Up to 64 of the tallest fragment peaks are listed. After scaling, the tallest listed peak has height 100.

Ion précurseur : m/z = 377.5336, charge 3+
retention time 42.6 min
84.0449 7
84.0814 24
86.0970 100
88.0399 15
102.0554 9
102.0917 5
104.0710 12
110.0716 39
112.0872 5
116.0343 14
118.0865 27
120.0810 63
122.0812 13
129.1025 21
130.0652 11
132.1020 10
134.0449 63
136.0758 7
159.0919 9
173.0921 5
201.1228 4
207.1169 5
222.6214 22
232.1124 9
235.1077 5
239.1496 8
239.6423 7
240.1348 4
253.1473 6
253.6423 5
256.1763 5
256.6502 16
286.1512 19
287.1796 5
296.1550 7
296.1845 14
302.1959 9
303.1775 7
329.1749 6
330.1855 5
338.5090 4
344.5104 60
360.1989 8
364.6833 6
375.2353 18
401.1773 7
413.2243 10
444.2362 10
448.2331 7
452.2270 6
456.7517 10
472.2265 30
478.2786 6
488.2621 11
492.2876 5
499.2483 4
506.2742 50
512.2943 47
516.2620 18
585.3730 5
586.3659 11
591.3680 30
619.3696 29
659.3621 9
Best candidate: REWFHRTV
Probability correct: 99%
Calculated monoisotopic mass: 1129.5781 Da
Mass error: +0.8 ppm
Explained intensity: 31%
Organism: Homo sapiens
Neutral mass: 1129.579 Da
Fragment assignments: 84.0449 -> immonium E-H2O; 102.0554 -> immonium E; 110.0716 -> immonium H; 112.0872 -> immonium R-NH3; 118.0865 -> y1+; 120.0810 -> immonium F; 159.0919 -> immonium W; 201.1228 -> y2-H2O+; 256.6502 -> y4++; 286.1512 -> b2+; 330.1855 -> y5++; 375.2353 -> y3+; 444.2362 -> a3+; 472.2265 -> b3+; 512.2943 -> y4+; 659.3621 -> y5+

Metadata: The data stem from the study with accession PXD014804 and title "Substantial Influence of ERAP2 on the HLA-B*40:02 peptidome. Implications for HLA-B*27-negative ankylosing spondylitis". The sample was obtained from Homo sapiens. Was there a digestion step? No, the peptides were measured without protease treatment. Instrument = Q Exactive; fragmentation = HCD.